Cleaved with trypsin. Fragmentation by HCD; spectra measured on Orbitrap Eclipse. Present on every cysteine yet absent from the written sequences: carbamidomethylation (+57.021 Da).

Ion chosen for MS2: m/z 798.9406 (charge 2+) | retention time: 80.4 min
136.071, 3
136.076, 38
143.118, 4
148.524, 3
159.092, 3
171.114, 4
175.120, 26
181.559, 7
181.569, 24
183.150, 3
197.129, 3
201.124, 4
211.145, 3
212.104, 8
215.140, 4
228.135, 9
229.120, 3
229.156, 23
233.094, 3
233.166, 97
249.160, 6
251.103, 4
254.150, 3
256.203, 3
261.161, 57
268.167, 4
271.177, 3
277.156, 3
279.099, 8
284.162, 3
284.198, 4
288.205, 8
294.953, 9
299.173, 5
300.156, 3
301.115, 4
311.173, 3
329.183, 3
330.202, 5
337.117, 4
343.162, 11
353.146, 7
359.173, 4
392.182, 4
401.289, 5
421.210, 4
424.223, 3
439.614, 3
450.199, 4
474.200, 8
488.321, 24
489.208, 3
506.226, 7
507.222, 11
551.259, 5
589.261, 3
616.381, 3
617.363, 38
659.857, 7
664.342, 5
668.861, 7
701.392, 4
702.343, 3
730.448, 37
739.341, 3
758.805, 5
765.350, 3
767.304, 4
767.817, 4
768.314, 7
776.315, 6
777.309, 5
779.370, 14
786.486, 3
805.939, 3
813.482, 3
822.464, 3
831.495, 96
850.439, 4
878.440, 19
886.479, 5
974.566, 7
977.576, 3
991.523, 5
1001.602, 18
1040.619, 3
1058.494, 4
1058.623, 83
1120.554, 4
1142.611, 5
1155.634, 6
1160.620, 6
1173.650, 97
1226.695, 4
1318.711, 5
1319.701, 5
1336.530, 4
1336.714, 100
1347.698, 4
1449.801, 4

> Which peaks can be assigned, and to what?
y1 +R	175.12
y2 +I	288.21
y3 +L	401.29
y4 +S	488.32
y5 +E	617.36
y6 +I	730.45
y7 +T	831.50
y8 +K(+42.01)	1001.60
y9 +G	1058.62
y10 +D	1173.65
y11 +Y	1336.71
y11²⁺	668.86
y12 +L	1449.80
b2 +FL	261.16
b3 +Y	424.22
y2-NH3	271.18
y7-H2O	813.48
y9-H2O	1040.62
y10-H2O	1155.63
y11-H2O	1318.71
y11-H2O²⁺	659.86
a2	233.17
internal-TI-H2O	197.13
internal-SL	201.12
internal-TI	215.14
internal-GK(+42.01)	228.14
internal-LY-CO	249.16
internal-YD-CO	251.10
internal-LY	277.16
internal-YD	279.10
internal-GK(+42.01)T-H2O	311.17
internal-GK(+42.01)T	329.18
internal-DGK(+42.01)	343.16
internal-LYD	392.18
internal-YDGK(+42.01)	506.23
immonium Y	136.08
immonium K(ac)	143.12

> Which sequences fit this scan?
FLYDGK(+42.01)TIESLIR
Confidence in the match: high

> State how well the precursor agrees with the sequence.
Referenced to the computed m/z of 798.9352, the error is +6.7 ppm.

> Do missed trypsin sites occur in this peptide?
No missed cleavages.

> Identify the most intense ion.
It is y11 at m/z 1336.714: the last 11 residues (YDGKTIESLIR), charge 1+.

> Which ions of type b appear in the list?
b2 and b3.